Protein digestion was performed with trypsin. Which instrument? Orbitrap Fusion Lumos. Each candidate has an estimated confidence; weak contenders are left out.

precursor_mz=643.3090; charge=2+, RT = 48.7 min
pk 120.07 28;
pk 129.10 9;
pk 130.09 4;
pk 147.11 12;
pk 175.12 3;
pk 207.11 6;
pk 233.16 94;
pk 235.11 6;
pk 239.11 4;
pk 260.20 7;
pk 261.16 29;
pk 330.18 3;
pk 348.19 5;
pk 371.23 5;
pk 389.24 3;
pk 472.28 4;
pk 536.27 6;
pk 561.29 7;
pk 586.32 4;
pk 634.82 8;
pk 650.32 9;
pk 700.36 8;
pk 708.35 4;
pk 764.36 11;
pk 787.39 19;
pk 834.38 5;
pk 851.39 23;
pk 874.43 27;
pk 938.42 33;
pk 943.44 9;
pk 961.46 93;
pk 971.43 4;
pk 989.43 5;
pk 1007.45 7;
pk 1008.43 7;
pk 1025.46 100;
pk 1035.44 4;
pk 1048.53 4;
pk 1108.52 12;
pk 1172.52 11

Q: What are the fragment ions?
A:
  147.11 y1 +K
  260.20 y2 +L
  389.24 y3 +E
  536.27 y4 +M(ox)
  650.32 y5 +N
  764.36 y6 +N
  851.39 y7 +S
  938.42 y8 +S
  1025.46 y9 +S
  1172.52 y10 +F
  261.16 b2 +LF
  348.19 b3 +S
  129.10 y1-H2O
  130.09 y1-NH3
  371.23 y3-H2O
  472.28 y4-CH4SO
  586.32 y5-CH4SO
  700.36 y6-CH4SO
  787.39 y7-CH4SO
  874.43 y8-CH4SO
  961.46 y9-CH4SO
  1007.45 y9-H2O
  1008.43 y9-NH3
  1108.52 y10-CH4SO
  330.18 b3-H2O
  233.16 a2
  207.11 internal FS-CO
  235.11 internal FS

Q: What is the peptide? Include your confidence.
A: LFSSSNNM(ox)ELK [almost certain, 99%]

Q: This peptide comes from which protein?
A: Armadillo repeat-containing domain-containing protein (g.29962, A0A1B6G3K0, Cuerna arida), residues 116 to 126 (shared; other genes: 1).

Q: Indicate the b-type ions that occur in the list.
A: b2 and b3.